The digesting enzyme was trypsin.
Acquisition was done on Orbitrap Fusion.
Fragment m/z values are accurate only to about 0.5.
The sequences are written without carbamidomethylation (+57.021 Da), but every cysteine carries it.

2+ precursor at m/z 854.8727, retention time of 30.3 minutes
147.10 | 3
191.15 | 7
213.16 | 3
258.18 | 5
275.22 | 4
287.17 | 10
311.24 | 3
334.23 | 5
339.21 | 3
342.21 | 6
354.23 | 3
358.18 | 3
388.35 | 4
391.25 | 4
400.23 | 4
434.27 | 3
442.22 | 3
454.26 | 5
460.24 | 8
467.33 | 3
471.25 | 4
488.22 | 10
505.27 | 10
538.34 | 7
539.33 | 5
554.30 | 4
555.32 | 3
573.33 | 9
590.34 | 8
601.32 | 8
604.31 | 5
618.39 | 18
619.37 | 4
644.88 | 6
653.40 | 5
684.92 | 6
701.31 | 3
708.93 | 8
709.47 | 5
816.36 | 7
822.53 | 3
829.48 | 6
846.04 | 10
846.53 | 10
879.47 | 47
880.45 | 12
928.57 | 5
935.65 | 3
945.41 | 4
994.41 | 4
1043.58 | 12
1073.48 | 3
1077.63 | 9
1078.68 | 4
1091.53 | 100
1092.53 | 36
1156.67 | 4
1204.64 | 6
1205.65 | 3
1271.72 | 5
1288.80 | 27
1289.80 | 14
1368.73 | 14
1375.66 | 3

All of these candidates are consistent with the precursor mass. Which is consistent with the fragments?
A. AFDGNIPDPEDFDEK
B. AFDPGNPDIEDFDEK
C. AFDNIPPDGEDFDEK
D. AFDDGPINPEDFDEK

Answer: A

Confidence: 0.99
Annotation: [(147.10, "y1"), (191.15, "a2"), (258.18, "y2-H2O"), (334.23, "b3"), (488.22, "b5-NH3"), (505.27, "b5"), (538.34, "y4"), (590.34, "a6"), (601.32, "b6-NH3"), (618.39, "b6"), (619.37, "b6 iso1"), (653.40, "y5"), (846.04, "precursor-H2O++"), (879.47, "y7"), (880.45, "y7 iso1"), (994.41, "y8"), (1073.48, "y9-H2O"), (1091.53, "y9"), (1092.53, "y9 iso1"), (1204.64, "y10"), (1205.65, "y10 iso1"), (1375.66, "y12")]